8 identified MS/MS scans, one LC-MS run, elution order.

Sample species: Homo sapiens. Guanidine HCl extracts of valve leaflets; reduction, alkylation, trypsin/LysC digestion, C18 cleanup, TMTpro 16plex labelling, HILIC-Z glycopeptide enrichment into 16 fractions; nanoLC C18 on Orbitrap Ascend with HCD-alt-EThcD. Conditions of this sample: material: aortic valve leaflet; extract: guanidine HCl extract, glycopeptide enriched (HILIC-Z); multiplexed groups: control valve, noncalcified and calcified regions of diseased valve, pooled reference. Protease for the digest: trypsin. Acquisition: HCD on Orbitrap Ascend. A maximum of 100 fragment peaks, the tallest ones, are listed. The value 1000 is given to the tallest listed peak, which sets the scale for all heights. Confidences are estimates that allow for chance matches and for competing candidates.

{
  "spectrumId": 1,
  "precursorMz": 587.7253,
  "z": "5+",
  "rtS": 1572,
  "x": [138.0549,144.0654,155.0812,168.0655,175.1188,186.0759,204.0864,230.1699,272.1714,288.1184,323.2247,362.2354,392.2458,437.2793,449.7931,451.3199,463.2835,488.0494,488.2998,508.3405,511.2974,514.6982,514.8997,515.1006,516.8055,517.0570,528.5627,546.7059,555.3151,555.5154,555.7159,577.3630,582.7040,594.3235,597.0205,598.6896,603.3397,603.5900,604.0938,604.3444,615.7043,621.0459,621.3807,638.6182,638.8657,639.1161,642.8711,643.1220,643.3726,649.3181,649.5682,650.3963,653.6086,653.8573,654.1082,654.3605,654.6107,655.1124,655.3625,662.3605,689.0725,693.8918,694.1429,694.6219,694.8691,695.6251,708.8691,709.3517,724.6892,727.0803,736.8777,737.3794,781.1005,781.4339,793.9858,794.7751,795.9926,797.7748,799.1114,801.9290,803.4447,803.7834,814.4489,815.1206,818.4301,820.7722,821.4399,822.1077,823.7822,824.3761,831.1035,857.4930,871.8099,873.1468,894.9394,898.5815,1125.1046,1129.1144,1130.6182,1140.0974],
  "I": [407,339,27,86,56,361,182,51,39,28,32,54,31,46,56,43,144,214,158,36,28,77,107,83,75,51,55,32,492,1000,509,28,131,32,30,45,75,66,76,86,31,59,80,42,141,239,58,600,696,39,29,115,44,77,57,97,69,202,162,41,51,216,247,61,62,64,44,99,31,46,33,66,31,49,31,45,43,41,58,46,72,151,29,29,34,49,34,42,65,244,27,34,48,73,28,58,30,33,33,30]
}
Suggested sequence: (tmtpro)-SAMDDTGTK(tmtpro)RPPK(tmtpro)PR plus O-linked sugar of composition HexNAc1Hex1 (+365.132 Da), site not determined (fairly confident, 90%)
Fragment assignments: 138.0549 ox HexNAc fragment; 144.0654 ox HexNAc fragment; 168.0655 ox HexNAc-2H2O; 175.1188 y1; 186.0759 ox HexNAc-H2O; 204.0864 ox HexNAc; 272.1714 y2; 392.2458 b1; 449.7931 y5^2; 463.2835 b2; 514.6982 Y0^5; 514.8997 Y0^5 isotope; 515.1006 Y0^5 2nd isotope; 555.3151 Y1^5; 555.5154 Y1^5 isotope; 555.7159 Y1^5 2nd isotope; 582.7040 y10^3; 594.3235 b3; 621.0459 y11^3; 621.3807 y11^3 isotope; 643.1220 Y0^4; 643.3726 Y0^4 isotope; 693.8918 Y1^4; 694.1429 Y1^4 isotope; 709.3517 b4; 824.3761 b5; 898.5815 y5

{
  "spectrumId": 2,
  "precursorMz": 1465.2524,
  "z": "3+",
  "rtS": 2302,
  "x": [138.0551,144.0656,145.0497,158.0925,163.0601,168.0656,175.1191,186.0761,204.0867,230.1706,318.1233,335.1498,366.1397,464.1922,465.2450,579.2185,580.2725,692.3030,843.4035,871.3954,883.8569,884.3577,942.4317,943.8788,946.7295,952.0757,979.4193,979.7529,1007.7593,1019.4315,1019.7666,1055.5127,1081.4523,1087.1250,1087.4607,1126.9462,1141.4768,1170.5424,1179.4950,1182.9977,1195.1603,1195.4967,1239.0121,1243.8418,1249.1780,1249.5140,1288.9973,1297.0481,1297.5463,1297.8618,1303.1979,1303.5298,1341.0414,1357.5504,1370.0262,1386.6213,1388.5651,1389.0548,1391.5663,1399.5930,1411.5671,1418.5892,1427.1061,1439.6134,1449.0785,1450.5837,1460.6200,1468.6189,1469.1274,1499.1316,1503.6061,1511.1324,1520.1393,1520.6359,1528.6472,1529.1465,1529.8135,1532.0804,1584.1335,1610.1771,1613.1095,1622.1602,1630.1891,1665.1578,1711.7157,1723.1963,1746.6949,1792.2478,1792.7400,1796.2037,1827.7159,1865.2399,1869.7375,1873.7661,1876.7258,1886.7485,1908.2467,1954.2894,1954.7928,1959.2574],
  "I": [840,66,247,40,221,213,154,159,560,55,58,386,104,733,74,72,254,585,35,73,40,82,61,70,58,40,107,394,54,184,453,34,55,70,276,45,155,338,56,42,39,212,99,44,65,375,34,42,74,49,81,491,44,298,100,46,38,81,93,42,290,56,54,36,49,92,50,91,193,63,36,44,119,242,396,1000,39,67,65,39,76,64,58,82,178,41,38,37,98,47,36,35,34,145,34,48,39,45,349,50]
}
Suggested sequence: (tmtpro)-C(cam)DSGFALDSEERN(HexNAc2Hex7)C(cam)TDIDEC(cam)R (fairly confident, 90%)
Theoretical neutral mass: 4392.7257 Da
Fragment assignments: 138.0551 ox HexNAc fragment; 144.0656 ox HexNAc fragment; 158.0925 y1-17; 168.0656 ox HexNAc-2H2O; 175.1191 y1; 186.0761 ox HexNAc-H2O; 204.0867 ox HexNAc; 318.1233 y2-17; 335.1498 y2; 366.1397 ox HexHexNAc; 464.1922 y3; 465.2450 b1; 579.2185 y4; 580.2725 b2; 692.3030 y5; 843.4035 a5; 871.3954 b5; 942.4317 b6; 1019.4315 Y1^3; 1019.7666 Y1^3 isotope; 1055.5127 b7; 1081.4523 b16^2; 1087.1250 Y2^3; 1170.5424 b8; 1195.1603 Y4^3; 1249.1780 Y5^3; 1386.6213 b10; 1427.1061 Y0^2; 1528.6472 Y1^2; 1529.1465 Y1^2 isotope; 1630.1891 Y2^2; 1792.2478 Y4^2; 1792.7400 Y4^2 isotope

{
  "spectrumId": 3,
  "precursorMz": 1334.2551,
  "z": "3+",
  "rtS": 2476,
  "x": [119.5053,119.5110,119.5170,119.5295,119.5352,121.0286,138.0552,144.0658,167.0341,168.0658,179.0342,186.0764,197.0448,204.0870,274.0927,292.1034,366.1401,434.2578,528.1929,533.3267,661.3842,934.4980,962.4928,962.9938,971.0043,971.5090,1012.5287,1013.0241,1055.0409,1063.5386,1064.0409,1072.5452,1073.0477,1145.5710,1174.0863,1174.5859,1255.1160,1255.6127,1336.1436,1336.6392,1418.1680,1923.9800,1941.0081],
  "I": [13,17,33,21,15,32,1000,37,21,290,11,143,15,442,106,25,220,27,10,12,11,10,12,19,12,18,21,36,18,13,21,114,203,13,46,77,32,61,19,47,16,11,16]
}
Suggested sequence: (tmtpro)-EVQC(cam)LSTN(HexNAc4Hex5Fuc1NeuAc1)QTLSTR (fairly confident, 90%)
Theoretical neutral mass: 3999.7307 Da
Fragment assignments: 138.0552 ox HexNAc fragment; 144.0658 ox HexNAc fragment; 168.0658 ox HexNAc-2H2O; 186.0764 ox HexNAc-H2O; 204.0870 ox HexNAc; 274.0927 ox NeuAc-H2O; 292.1034 ox NeuAc; 366.1401 ox HexHexNAc; 434.2578 b1; 528.1929 ox Hex2HexNAc; 533.3267 b2; 661.3842 b3; 934.4980 b5; 971.0043 Y0^2; 971.5090 Y0^2 isotope; 1072.5452 Y1^2; 1073.0477 Y1^2 isotope; 1145.5710 Y1+Fuc^2; 1174.0863 Y2^2; 1174.5859 Y2^2 isotope; 1255.1160 Y3^2; 1255.6127 Y3^2 isotope; 1336.1436 Y4^2; 1336.6392 Y4^2 isotope; 1941.0081 Y0

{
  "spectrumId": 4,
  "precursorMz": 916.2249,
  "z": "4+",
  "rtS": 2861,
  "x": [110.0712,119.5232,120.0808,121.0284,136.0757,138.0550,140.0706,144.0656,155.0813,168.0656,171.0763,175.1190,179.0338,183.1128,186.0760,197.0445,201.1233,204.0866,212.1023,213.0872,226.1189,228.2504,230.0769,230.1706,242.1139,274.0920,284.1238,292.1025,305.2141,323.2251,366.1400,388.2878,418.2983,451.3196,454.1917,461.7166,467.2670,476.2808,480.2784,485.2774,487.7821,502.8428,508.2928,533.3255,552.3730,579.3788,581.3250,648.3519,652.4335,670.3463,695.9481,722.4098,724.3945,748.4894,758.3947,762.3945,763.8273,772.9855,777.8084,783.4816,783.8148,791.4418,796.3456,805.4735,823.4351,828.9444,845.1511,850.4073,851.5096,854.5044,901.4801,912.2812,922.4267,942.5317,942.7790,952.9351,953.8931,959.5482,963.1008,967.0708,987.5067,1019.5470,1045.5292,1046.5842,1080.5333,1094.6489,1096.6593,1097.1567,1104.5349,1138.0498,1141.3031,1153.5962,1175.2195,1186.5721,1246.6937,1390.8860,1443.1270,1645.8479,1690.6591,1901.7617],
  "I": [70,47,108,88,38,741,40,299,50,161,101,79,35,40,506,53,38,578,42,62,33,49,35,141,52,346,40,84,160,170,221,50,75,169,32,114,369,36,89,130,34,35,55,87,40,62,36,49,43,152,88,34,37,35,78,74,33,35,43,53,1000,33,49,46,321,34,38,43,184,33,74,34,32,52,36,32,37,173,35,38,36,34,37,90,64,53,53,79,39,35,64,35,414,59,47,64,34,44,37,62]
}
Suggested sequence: (tmtpro)-IGPK(tmtpro)VSLSPGPEQK(tmtpro) with O-linked sugar of composition HexNAc2Hex2NeuAc2 (+1312.455 Da) (unlocalised) (fairly confident, 90%)
Fragment assignments: 138.0550 ox HexNAc fragment; 144.0656 ox HexNAc fragment; 155.0813 int(GP); 168.0656 ox HexNAc-2H2O; 183.1128 int(SL-18); 186.0760 ox HexNAc-H2O; 201.1233 int(SL); 204.0866 ox HexNAc; 242.1139 int(SPG); 274.0920 ox NeuAc-H2O; 284.1238 int(GPE); 292.1025 ox NeuAc; 305.2141 intact tag; 366.1400 ox HexHexNAc; 418.2983 b1; 451.3196 y1; 480.2784 y6^2; 502.8428 b4^2; 552.3730 b5^2; 579.3788 y2; 652.4335 b7^2; 695.9481 b8^2; 772.9855 b10^2; 783.8148 Y0^3; 805.4735 y4; 851.5096 Y1^3; 959.5482 y6; 1046.5842 y7; 1175.2195 Y0^2; 1246.6937 y9; 1390.8860 b8

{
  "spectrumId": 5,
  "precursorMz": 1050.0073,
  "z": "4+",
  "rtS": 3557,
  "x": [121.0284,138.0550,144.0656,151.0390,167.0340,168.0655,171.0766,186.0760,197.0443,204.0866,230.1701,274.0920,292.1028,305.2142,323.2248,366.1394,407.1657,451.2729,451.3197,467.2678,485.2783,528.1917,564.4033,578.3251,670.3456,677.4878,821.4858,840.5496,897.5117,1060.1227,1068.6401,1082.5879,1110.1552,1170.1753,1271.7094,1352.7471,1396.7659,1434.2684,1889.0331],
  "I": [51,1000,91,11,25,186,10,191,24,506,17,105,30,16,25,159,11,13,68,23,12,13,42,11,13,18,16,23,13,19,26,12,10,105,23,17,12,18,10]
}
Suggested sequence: (tmtpro)-HVNEINATIYLLK(tmtpro) with an N-glycan of about 2061 Da, composition not settled (fairly confident, 90%)
Fragment assignments: 138.0550 ox HexNAc fragment; 144.0656 ox HexNAc fragment; 168.0655 ox HexNAc-2H2O; 186.0760 ox HexNAc-H2O; 204.0866 ox HexNAc; 305.2142 intact tag; 366.1394 ox HexHexNAc; 451.3197 y1; 528.1917 ox Hex2HexNAc; 564.4033 y2; 677.4878 y3; 840.5496 y4; 897.5117 b5; 1068.6401 Y0^2; 1082.5879 b7; 1170.1753 Y1^2; 1271.7094 Y2^2; 1352.7471 Y3^2

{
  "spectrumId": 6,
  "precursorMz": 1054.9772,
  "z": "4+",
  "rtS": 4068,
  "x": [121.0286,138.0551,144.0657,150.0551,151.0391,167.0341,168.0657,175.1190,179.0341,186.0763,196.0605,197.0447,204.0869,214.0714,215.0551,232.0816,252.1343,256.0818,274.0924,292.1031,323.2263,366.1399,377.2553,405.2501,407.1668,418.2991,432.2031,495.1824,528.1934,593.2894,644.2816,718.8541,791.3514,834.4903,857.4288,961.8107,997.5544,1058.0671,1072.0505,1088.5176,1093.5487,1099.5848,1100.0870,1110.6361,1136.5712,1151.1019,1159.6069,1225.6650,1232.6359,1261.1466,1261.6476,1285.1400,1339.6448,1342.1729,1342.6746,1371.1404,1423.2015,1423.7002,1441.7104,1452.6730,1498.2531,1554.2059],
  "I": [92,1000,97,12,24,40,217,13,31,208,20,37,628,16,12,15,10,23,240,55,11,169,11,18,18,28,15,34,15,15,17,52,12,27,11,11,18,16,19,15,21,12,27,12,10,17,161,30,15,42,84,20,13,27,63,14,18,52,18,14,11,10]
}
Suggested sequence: (tmtpro)-LSSLEYLDLSSNN(HexNAc5Hex4Fuc1NeuAc1)LSR isolated at M+1 (fairly confident, 90%)
Theoretical neutral mass: 4214.8795 Da
Fragment assignments: 138.0551 ox HexNAc fragment; 144.0657 ox HexNAc fragment; 168.0657 ox HexNAc-2H2O; 175.1190 y1; 186.0763 ox HexNAc-H2O; 204.0869 ox HexNAc; 274.0924 ox NeuAc-H2O; 292.1031 ox NeuAc; 366.1399 ox HexHexNAc; 418.2991 b1; 528.1934 ox Hex2HexNAc; 834.4903 b5; 997.5544 b6; 1058.0671 Y0^2; 1110.6361 b7; 1159.6069 Y1^2; 1225.6650 b8; 1232.6359 Y1+Fuc^2; 1261.1466 Y2^2; 1261.6476 Y2^2 isotope; 1342.1729 Y3^2; 1342.6746 Y3^2 isotope; 1423.2015 Y4^2; 1423.7002 Y4^2 isotope

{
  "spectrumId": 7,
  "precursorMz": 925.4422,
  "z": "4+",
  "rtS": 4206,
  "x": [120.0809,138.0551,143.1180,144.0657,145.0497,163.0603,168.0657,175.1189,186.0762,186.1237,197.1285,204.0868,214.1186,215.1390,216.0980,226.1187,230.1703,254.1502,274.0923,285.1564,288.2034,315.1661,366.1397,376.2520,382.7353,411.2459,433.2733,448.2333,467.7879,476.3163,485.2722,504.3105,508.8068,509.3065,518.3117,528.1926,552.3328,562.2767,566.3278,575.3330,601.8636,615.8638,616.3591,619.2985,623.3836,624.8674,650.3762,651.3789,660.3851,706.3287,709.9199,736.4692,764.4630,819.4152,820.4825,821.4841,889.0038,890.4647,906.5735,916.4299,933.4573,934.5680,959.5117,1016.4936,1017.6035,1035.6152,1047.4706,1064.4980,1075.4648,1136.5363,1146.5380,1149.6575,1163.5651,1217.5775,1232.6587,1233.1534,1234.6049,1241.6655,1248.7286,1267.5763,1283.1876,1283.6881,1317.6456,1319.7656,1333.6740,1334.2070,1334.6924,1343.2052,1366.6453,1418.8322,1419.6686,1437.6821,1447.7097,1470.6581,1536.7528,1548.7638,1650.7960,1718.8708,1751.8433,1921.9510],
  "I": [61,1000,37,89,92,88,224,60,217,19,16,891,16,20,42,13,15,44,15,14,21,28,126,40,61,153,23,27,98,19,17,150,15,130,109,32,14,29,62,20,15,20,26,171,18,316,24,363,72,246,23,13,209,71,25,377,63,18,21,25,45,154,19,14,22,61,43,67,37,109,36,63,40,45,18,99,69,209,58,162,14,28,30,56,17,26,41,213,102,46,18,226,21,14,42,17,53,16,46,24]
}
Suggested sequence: (tmtpro)-AGAFLGLTNVAVMN(HexNAc2Hex5)LSGNC(cam)LR (fairly confident, 90%)
Theoretical neutral mass: 3697.7385 Da
Fragment assignments: 120.0809 imm(F); 138.0551 ox HexNAc fragment; 144.0657 ox HexNAc fragment; 168.0657 ox HexNAc-2H2O; 175.1189 y1; 186.0762 ox HexNAc-H2O; 186.1237 int(NV-28); 197.1285 int(LT-18); 204.0868 ox HexNAc; 214.1186 int(NV); 215.1390 int(LT); 216.0980 int(TN); 285.1564 int(NVA); 288.2034 y2; 315.1661 int(TNV); 366.1397 ox HexHexNAc; 376.2520 b1; 433.2733 b2; 448.2333 y3; 476.3163 a3; 504.3105 b3; 528.1926 ox Hex2HexNAc; 562.2767 y4; 619.2985 y5; 623.3836 a4; 651.3789 b4; 706.3287 y6; 736.4692 a5; 764.4630 b5; 819.4152 y7; 821.4841 b6; 906.5735 a7; 916.4299 y8-17; 933.4573 y8; 934.5680 b7; 1017.6035 b8-18; 1035.6152 b8; 1047.4706 y9-17; 1064.4980 y9; 1146.5380 y10-17; 1149.6575 b9; 1163.5651 y10; 1217.5775 y11-17; 1234.6049 y11; 1241.6655 Y0^2; 1248.7286 b10; 1319.7656 b11; 1333.6740 y12; 1343.2052 Y1^2; 1418.8322 b12; 1447.7097 y13; 1548.7638 y14; 1718.8708 y16

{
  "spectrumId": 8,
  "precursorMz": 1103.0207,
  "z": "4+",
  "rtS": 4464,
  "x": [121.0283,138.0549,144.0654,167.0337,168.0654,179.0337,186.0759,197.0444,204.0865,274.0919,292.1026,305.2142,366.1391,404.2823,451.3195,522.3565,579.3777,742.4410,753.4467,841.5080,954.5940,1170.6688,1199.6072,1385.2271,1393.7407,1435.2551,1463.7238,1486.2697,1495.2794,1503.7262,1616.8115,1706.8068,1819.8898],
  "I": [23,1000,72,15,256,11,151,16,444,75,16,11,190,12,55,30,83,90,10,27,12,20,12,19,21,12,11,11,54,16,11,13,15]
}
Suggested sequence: (tmtpro)-SLTFNETYQDISELVYGAK(tmtpro) carrying about 1623 Da of N-glycan of unsettled composition (fairly confident, 90%)
Fragment assignments: 138.0549 ox HexNAc fragment; 144.0654 ox HexNAc fragment; 168.0654 ox HexNAc-2H2O; 186.0759 ox HexNAc-H2O; 204.0865 ox HexNAc; 305.2142 intact tag; 366.1391 ox HexHexNAc; 451.3195 y1; 522.3565 y2; 579.3777 y3; 742.4410 y4; 753.4467 b4; 841.5080 y5; 954.5940 y6; 1170.6688 y8; 1393.7407 Y0^2; 1495.2794 Y1^2; 1503.7262 b10; 1616.8115 b11